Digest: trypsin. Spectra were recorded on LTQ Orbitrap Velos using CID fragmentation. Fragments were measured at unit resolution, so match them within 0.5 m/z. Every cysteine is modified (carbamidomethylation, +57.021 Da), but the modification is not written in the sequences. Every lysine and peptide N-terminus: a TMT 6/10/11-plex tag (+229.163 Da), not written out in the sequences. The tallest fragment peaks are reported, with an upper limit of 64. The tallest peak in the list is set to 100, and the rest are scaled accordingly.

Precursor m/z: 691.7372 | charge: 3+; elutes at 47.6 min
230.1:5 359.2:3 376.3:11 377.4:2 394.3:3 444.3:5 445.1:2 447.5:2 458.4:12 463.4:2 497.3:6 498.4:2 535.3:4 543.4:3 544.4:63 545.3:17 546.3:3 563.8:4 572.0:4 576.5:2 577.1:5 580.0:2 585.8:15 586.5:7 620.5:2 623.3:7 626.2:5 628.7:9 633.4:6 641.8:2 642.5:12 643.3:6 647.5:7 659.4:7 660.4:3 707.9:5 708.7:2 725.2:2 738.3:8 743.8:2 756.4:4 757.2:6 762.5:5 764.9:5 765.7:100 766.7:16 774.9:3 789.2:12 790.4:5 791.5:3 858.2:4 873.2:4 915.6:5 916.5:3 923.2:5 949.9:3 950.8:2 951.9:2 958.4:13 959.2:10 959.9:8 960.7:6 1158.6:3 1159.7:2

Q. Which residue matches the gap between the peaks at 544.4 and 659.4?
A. A difference of 115.0 is observed; it matches aspartate (D), residue mass 115.0.

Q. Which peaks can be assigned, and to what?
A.
376.3  y1
377.4  y1 iso1
458.4  b4++
535.3  b6++
544.4  y3
545.3  y3 iso1
580.0  y9++
585.8  b7++
642.5  b8++
659.4  y4
660.4  y4 iso1
707.9  b9++
765.7  b10++
790.4  y5
791.5  y5 iso1
858.2  y12++
915.6  b4
916.5  b4 iso1
1158.6  y9
1159.7  y9 iso1

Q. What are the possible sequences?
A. EAKQPGTLMDPAK - 99%